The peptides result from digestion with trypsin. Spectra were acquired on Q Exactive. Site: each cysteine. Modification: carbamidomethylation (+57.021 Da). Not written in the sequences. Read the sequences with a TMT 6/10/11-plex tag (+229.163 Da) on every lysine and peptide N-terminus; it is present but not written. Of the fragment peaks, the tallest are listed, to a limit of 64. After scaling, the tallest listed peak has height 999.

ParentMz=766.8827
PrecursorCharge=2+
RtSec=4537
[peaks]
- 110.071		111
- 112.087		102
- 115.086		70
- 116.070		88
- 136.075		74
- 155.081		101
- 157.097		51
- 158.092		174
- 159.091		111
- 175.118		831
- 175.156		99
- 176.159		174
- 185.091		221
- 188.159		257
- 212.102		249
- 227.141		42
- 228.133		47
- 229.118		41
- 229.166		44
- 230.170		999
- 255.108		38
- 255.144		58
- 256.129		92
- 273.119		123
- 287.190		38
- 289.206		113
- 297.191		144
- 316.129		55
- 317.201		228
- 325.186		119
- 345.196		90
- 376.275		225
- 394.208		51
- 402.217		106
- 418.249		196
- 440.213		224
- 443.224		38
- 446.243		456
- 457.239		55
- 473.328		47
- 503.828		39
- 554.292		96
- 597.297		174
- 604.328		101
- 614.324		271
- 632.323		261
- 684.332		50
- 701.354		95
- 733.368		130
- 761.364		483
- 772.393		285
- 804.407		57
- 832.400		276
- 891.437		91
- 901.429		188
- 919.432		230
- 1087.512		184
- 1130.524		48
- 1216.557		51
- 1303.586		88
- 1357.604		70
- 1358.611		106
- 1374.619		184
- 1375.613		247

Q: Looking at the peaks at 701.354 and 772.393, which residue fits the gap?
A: Measured gap 71.039 versus residue mass 71.037: a match to alanine (A).

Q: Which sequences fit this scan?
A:
- SEWEASPGGLDR 0.99

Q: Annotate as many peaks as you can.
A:
230.170 whole tag
175.118 y1+
761.364 b4+
446.243 b2+
772.393 y8+
832.400 b5+
614.324 y6+
632.323 b3+
212.102 PGG internal
919.432 b6+
317.201 b1+
440.213 PGGLD internal
185.091 SP internal
418.249 a2+
901.429 y9+
1087.512 y10+
158.092 y1-NH3+
597.297 y6-NH3+
733.368 a4+
273.119 y2-NH3+
325.186 PGGL internal
289.206 a1+
159.091 W immonium
112.087 R-NH3 immonium
604.328 a3+
155.081 PG internal
701.354 y7+
256.129 ASP internal
891.437 a6+
804.407 a5+
316.129 EW internal
157.097 SP-CO internal
1216.557 y11+
684.332 y7-NH3+
1130.524 b9+
228.133 GGL internal
229.118 LD internal
443.224 y4-NH3+

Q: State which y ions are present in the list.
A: y1, y6, y7, y8, y9, y10 and y11.

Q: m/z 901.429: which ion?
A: Peak at m/z 901.429, assigned y9+: the last 9 residues (EASPGGLDR), charge 1+.

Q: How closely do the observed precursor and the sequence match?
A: Expected m/z 766.8808; deviation +2.5 ppm.